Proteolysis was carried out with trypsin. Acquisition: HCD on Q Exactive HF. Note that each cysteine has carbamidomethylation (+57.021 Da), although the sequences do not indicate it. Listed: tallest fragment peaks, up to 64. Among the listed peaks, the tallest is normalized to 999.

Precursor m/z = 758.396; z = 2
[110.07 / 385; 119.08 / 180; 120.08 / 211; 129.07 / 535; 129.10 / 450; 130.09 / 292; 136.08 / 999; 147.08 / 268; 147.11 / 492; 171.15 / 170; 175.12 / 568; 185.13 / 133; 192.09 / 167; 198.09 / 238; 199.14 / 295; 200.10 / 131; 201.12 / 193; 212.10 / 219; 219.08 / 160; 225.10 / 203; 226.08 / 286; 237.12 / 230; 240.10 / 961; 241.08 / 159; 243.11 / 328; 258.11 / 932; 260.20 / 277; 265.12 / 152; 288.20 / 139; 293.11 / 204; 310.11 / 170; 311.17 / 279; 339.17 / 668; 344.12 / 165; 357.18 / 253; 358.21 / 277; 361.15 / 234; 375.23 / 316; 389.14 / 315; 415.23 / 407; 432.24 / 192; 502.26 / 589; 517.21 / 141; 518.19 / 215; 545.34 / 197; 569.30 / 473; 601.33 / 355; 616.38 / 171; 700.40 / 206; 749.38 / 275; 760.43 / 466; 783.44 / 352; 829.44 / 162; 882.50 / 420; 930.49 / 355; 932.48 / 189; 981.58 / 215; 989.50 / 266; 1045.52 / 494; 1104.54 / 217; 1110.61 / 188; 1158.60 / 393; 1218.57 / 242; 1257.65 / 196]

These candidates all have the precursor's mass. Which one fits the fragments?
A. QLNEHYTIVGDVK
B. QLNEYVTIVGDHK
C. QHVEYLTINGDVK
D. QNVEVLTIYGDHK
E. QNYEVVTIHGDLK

Option E, QNYEVVTIHGDLK. A count of matched b and y ions gives 1 for A, 1 for B, 1 for C, 2 for D and 9 for E.

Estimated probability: 0.99
Assigned peaks: Imm-H = 110.07; y1-H2O = 129.10; y1-NH3 = 130.09; Imm-Y = 136.08; y1 = 147.11; b2-H2O = 225.10; b2-NH3 = 226.08; b2 = 243.11; y2 = 260.20; int. HGD = 310.11; b3-NH3 = 389.14; y4 = 432.24; b4-H2O = 517.21; b4-NH3 = 518.19; y5 = 569.30; precursor-H2O(2+) = 749.38; y7 = 783.44; y8 = 882.50; y9 = 981.58; y10 = 1110.61
Likely interfering peptide: EQVLDTEVVSGPNK, charge 2, m/z 757.89; its peaks: b2 = 258.11; b3 = 357.18; y3 = 358.21; y4 = 415.23; y5 = 502.26; y6 = 601.33; y7 = 700.40; y8 = 829.44; y9 = 930.49; y10 = 1045.52; y11 = 1158.60